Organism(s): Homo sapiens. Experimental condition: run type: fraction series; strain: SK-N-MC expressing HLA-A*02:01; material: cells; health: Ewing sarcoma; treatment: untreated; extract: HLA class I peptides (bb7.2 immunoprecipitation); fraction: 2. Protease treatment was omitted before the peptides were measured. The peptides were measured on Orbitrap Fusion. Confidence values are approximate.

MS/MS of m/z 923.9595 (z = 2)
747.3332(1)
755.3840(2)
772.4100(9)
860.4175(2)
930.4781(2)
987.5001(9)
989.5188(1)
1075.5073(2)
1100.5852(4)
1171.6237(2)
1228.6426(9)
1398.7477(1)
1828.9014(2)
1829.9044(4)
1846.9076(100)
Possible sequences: {"ATM(+15.99)EGIGAIGGTPPAFNRA": 0.90}
Elemental formula: C79H127N23O26S
Theoretical neutral mass: 1845.9043 Da
Precursor error: +0.1 ppm
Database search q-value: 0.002
Source protein: Non-POU domain-containing octamer-binding protein (NONO, Q15233)
Location: 439-457
Organism: Homo sapiens
Interpreted peaks:
  772.4100 y7
  930.4781 y9
  987.5001 y10
  1100.5852 y11
  1171.6237 y12
  1228.6426 y13
  1398.7477 y15
  747.3332 b8
  860.4175 b9
  1075.5073 b12
  755.3840 y7-NH3
  1846.9076 parent